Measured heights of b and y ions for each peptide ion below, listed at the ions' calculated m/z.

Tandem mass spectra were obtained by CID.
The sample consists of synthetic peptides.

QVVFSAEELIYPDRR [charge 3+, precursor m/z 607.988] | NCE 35
797.915 100% = y13²⁺
674.846 45% = y11²⁺
748.381 38% = y12²⁺
631.330 12% = y10²⁺
632.340 11% = b6
595.812 10% = y9²⁺
446.247 5% = y3
466.769 5% = y7²⁺
531.291 4% = y8²⁺
331.220 3% = y2
353.685 3% = y5²⁺
543.300 3% = y4
932.531 3% = y7
228.134 2% = b2
327.203 2% = b3
706.363 2% = y5
824.422 2% = b14²⁺
847.449 2% = y14²⁺
272.154 1% = y4²⁺
410.227 1% = y6²⁺
819.447 1% = y6

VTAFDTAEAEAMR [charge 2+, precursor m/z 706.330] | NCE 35
993.431 100% = y9
577.276 86% = y5
878.404 72% = y8
777.356 66% = y7
1140.499 56% = y10
1211.536 55% = y11
506.239 48% = y4
377.197 40% = y3
606.272 32% = y11²⁺
835.383 26% = b8
534.256 23% = b5
635.304 21% = b6
906.420 19% = b9
1035.463 18% = b10
656.796 16% = y12²⁺
419.229 13% = b4
1237.541 12% = b12
306.159 11% = y2
1106.500 10% = b11
570.753 8% = y10²⁺
272.160 6% = b3
201.123 2% = b2
497.219 2% = y9²⁺
1312.584 2% = y12

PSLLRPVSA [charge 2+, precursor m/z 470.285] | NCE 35
755.477 100% = y7
642.393 81% = y6
425.761 64% = b8²⁺
842.509 56% = y8
529.309 53% = y5
382.245 44% = b7²⁺
567.361 42% = b5
373.208 31% = y4
763.482 30% = b7
185.092 28% = b2
298.176 25% = b3
411.260 21% = b4
177.087 13% = y2
284.184 5% = b5²⁺
850.515 3% = b8
332.711 2% = b6²⁺
378.242 2% = y7²⁺
421.758 1% = y8²⁺

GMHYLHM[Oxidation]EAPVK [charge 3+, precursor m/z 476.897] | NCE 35
414.271 100% = y4
620.811 49% = y10²⁺
552.281 29% = y9²⁺
641.789 28% = b11²⁺
370.171 27% = b6²⁺
543.314 20% = y5
592.255 17% = b10²⁺
443.689 16% = b7²⁺
470.750 16% = y8²⁺
690.349 13% = y6
326.128 7% = b3
345.678 6% = y6²⁺
508.210 5% = b8²⁺
739.334 5% = b6
1086.450 5% = b9
343.234 4% = y3
489.191 3% = b4
602.276 3% = b5
147.113 2% = y1
189.069 2% = b2
301.641 1% = b5²⁺
827.408 1% = y7

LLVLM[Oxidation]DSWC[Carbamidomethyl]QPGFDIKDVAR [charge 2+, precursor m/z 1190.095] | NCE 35
1117.600 100% = y10
701.430 50% = y6
1359.644 36% = b11
1678.801 25% = y14
1405.689 18% = y12
1027.477 14% = y17²⁺
1262.591 14% = b10
816.457 11% = y7
1245.659 11% = y11
460.251 7% = y4
588.346 7% = y5
974.502 7% = b8
1020.547 7% = y9
1077.011 7% = y18²⁺
1591.769 7% = y13
1793.828 7% = y15
345.224 4% = y3
703.348 4% = y12²⁺
963.526 4% = y8
1134.532 4% = b9

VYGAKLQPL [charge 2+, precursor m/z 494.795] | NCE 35
726.451 100% = y7
760.435 73% = b7
229.155 44% = y2
263.139 24% = b2
429.248 11% = b8²⁺
445.261 8% = y8²⁺
598.392 7% = y5
889.514 5% = y8
380.721 3% = b7²⁺
391.198 3% = b4
632.377 3% = b6
669.429 3% = y6
320.160 2% = b3
470.297 2% = y4
519.293 1% = b5